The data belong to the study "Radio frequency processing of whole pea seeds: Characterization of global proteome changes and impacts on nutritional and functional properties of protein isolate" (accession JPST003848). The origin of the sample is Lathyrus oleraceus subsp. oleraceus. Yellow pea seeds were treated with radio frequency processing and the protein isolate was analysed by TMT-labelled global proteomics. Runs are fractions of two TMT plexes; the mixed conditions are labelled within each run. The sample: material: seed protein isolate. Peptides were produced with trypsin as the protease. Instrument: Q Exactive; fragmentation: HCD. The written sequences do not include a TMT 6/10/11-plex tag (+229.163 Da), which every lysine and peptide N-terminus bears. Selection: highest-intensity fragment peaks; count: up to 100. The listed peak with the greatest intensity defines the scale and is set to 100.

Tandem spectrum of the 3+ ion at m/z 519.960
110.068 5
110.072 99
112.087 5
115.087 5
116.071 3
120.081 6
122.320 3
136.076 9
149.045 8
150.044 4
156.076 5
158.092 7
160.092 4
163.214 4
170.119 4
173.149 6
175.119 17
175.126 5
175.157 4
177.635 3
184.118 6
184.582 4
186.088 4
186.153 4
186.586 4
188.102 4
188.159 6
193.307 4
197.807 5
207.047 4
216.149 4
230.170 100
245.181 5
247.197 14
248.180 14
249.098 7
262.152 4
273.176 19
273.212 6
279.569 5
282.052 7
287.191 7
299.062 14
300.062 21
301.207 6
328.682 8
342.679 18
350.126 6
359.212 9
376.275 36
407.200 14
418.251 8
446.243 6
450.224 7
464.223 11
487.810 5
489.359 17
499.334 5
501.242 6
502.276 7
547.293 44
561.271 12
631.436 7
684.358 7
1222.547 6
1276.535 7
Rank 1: TSEHENAALK
Estimated probability: 99%
Close rivals: none close
Chemical formula: C61[13C]8H114N16[15N]2O22
Calculated mass: 1556.8564 Da
Bonds covered: 7 of 9
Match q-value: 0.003
From protein: Uncharacterized protein (KIW84_074098, A0A9D4VSV0)
Location: 106-115
Precursor neutral mass: 1556.858 Da
Explained peaks:
110.072: imm(H)
230.170: whole tag
245.181: y2^2
342.679: b4^2
376.275: y1
407.200: b5^2
418.251: b2
464.223: b6^2
489.359: y2
547.293: b3
631.436: y4
684.358: b4